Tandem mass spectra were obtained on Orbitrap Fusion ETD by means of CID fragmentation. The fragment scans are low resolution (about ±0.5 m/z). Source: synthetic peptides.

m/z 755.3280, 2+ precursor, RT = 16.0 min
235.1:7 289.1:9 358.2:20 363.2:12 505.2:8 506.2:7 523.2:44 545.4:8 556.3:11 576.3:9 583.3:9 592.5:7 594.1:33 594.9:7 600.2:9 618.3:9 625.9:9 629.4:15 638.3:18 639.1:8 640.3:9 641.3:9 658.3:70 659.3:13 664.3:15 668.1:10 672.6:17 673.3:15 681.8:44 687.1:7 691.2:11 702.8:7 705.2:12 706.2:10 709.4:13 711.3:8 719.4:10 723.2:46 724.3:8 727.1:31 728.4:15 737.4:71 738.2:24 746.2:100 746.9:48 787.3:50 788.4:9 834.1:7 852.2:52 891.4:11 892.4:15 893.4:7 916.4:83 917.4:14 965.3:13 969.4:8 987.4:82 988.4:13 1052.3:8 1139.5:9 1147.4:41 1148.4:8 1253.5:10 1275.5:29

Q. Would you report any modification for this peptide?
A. Yes. The peptide carries the following: carbamidomethylation on C10.

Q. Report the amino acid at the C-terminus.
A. The residue is glutamate (E).

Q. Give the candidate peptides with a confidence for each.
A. KQNSSIEEAC(+57.02)QSE (0.99)

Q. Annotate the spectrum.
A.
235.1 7 y2
289.1 9 ?
358.2 20 ?
363.2 12 y3
505.2 8 y4-H2O
506.2 7 ?
523.2 44 y4
545.4 8 ?
556.3 11 ?
576.3 9 ?
583.3 9 ?
592.5 7 ?
594.1 33 y5
594.9 7 y5+i
600.2 9 ?
618.3 9 ?
625.9 9 ?
629.4 15 ?
638.3 18 b11^2
639.1 8 ?
640.3 9 b6-H2O
641.3 9 ?
658.3 70 b6
659.3 13 b6+i
664.3 15 ?
668.1 10 ?
672.6 17 ?
673.3 15 ?
681.8 44 b12^2
687.1 7 ?
691.2 11 ?
702.8 7 ?
705.2 12 y6-H2O
706.2 10 ?
709.4 13 ?
711.3 8 ?
719.4 10 ?
723.2 46 y6
724.3 8 y6+i
727.1 31 ?
728.4 15 ?
737.4 71 ?
738.2 24 ?
746.2 100 prec-H2O^2
746.9 48 ?
787.3 50 b7
788.4 9 b7+i
834.1 7 y7-H2O
852.2 52 y7
891.4 11 ?
892.4 15 ?
893.4 7 ?
916.4 83 b8
917.4 14 b8+i
965.3 13 y8
969.4 8 b9-H2O
987.4 82 b9
988.4 13 b9+i
1052.3 8 y9
1139.5 9 y10
1147.4 41 b10
1148.4 8 b10+i
1253.5 10 y11
1275.5 29 b11

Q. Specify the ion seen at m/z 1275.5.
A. The peak at m/z 1275.5 comes from b11, that is, the first 11 residues (KQNSSIEEACQ), charge 1+.

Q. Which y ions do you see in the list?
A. y2, y3, y4, y5, y6, y7, y8, y9, y10 and y11.

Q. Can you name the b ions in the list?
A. b6, b7, b8, b9, b10, b11 and b12.